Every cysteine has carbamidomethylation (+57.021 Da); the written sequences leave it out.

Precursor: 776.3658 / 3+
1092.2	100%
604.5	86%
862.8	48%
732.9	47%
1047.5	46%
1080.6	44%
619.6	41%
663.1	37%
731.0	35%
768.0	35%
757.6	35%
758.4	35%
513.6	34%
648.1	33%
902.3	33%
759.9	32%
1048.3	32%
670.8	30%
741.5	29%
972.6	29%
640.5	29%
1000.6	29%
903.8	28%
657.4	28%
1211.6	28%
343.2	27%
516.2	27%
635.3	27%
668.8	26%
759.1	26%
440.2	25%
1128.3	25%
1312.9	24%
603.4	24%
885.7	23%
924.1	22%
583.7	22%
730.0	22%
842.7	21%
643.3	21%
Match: CIESNM(+15.99)LTDMTLQGIEQISK, probability 0.70; alternatively CIESNMLTDM(+15.99)TLQGIEQISK, probability 0.15
Protein: DNA-directed RNA polymerase II subunit RPB1 (POLR2A, P24928) | Location: 1287-1306
Explained peaks, taking the likeliest candidate:
ion	m/z
y5	604.5
y8 +QGI	902.3
b9	1080.6
b10 +M	1211.6
b18²⁺	1047.5
y8-NH3	885.7
b11-H2O²⁺	648.1
y15²⁺ or b15²⁺	862.8

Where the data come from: This one is from Homo sapiens. The sample: strain: HEK293T; material: nucleosome/chromatin fraction; extract: affinity purification. The enzyme used for digestion was trypsin. Fragment m/z values are accurate only to about 0.5.